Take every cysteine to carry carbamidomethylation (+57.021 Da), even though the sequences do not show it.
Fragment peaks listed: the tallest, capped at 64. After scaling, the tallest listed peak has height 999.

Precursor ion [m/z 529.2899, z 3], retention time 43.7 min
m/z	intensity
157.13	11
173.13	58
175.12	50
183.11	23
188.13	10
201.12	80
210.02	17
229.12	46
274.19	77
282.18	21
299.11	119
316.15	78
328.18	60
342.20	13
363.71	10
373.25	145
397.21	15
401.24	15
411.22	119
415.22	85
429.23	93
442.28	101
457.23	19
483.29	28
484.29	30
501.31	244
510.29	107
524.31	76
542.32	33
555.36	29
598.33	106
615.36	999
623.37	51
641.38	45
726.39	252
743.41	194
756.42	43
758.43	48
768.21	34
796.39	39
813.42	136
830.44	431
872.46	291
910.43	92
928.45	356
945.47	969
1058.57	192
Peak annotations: y1 +R at 175.12, y2 +V at 274.19, y3 +V at 373.25, y4 +Q at 501.31, y5 +N at 615.36, y6 +Q at 743.41, y7 +S at 830.44, y8 +D at 945.47, y9 +L at 1058.57, b2 +VT at 201.12, b4 +VD at 415.22, b6 +LL at 641.38, b7 +D at 756.42, y4-NH3 at 484.29, y5-NH3 at 598.33, y6-NH3 at 726.39, y7-NH3 at 813.42, y8-NH3 at 928.45, b2-H2O at 183.11, b3-H2O at 282.18, b4-H2O at 397.21, b5-H2O at 510.29, b6-H2O at 623.37, a2 at 173.13, int. DL at 229.12, int. TVD at 316.15, int. VDL at 328.18, int. DLL at 342.20, int. TVDL at 429.23, int. DLLD at 457.23
What it could be:
1. VTVDLLDSQNQVVR | 0.99
Modifications: none
Calculated monoisotopic mass: 1584.8471 Da
Cleavages seen: 11 of 13

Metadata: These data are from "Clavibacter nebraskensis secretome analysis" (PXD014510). The sample derives from Clavibacter nebraskensis NCPPB 2581. Cells removed by centrifugation and filtration; filtrate concentrated (10 kDa), TCA-acetone precipitation, reduction, alkylation, dialysis, trypsin digestion, C18 desalting; nanoLC (C18, 120 min gradient) Q Exactive. Sample conditions: material: bacterial secretome; strain: DOAB232 (weakly aggressive); medium: tomato xylem sap (non-host). Protein digestion was performed with trypsin. Mass spectrometer: Q Exactive.